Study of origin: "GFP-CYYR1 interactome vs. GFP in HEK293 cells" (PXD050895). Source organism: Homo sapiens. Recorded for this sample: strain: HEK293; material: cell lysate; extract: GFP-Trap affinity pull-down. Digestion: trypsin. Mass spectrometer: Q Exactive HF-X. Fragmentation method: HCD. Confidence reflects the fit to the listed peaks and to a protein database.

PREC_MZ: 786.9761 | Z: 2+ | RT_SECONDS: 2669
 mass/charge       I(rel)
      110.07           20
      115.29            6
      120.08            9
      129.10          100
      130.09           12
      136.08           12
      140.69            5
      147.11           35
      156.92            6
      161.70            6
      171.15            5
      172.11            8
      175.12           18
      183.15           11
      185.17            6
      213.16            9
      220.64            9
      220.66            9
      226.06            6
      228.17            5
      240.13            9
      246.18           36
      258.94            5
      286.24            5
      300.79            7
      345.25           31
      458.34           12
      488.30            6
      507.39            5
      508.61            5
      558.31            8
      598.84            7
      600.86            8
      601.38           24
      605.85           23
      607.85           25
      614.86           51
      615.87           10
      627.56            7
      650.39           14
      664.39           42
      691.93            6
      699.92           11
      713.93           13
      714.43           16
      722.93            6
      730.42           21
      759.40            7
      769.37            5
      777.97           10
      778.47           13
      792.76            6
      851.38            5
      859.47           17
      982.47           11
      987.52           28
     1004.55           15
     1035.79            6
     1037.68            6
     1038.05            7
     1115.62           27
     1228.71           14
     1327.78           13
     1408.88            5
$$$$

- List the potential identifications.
  RAFLIEEQKIVVK
ID confidence: 99%
Also possible: none in contention

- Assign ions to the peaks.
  {"147.11": "y1", "246.18": "y2", "345.25": "y3", "458.34": "y4", "488.30": "b4", "601.38": "b5", "730.42": "b6", "859.47": "b7", "987.52": "b8", "1115.62": "b9", "558.31": "b9^2", "1228.71": "b10", "614.86": "b10^2", "1327.78": "b11", "664.39": "b11^2", "713.93": "b12^2", "129.10": "y1-H2O", "130.09": "y1-NH3", "228.17": "y2-H2O", "699.92": "y12-H2O^2", "605.85": "b10-H2O^2", "777.97": "p-H2O^2", "778.47": "p-NH3^2", "185.17": "int IV-CO", "213.16": "int IV", "120.08": "immonium F", "714.43": "b12^2 M+1"}

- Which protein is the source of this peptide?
  Large ribosomal subunit protein eL34 (RPL34, P49207), residues 93 to 105.

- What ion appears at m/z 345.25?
  Ion: y3. m/z: 345.25. Corresponds to the last 3 residues (VVK), charge 1+.

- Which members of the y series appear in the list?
  y1, y2, y3 and y4.